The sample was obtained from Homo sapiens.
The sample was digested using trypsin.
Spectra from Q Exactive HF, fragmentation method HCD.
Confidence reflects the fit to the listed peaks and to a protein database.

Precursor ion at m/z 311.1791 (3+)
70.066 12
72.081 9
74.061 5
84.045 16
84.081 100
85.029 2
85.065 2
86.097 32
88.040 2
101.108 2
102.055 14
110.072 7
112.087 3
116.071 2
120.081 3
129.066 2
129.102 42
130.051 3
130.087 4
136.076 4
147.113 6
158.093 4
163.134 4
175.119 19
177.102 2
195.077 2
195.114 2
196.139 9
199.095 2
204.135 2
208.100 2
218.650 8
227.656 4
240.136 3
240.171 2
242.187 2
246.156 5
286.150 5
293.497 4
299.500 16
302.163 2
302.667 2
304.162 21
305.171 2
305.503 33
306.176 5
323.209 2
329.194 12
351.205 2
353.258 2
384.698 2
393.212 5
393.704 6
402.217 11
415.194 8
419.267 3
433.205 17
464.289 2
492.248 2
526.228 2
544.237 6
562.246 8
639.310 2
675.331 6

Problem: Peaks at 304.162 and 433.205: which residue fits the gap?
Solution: With a residue mass of 129.043, glutamate (E) matches the gap of 129.043.

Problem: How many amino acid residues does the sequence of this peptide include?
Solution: It has 7 residues.

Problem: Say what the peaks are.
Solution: 175.119 (y1 +R), 304.162 (y2 +E), 433.205 (y3 +E), 562.246 (y4 +E), 675.331 (y5 +L), 402.217 (y6^2 +K), 129.102 (b2^2 +KK), 158.093 (y1-NH3), 286.150 (y2-H2O), 415.194 (y3-H2O), 208.100 (y3-H2O^2), 544.237 (y4-H2O), 393.212 (y6-H2O^2), 393.704 (y6-NH3^2), 240.171 (b2-NH3), 353.258 (b3-NH3), 306.176 (b5-NH3^2), 101.108 (a1), 305.503 (precursor-NH3^3), 242.187 (KL internal), 84.045 (E-H2O immonium), 84.081 (K-NH3 immonium), 86.097 (L/I immonium), 102.055 (E immonium), 112.087 (R-NH3 immonium)

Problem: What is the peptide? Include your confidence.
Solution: {"KKLEEER": 0.98}

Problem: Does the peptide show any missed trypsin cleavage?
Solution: Count: 2. Location: after K1 and K2.

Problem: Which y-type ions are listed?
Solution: y1, y2, y3, y4, y5 and y6.

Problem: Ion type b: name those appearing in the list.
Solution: b2.

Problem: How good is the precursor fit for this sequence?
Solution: The theoretical value, m/z 311.1784, yields a relative error of +2.2 ppm.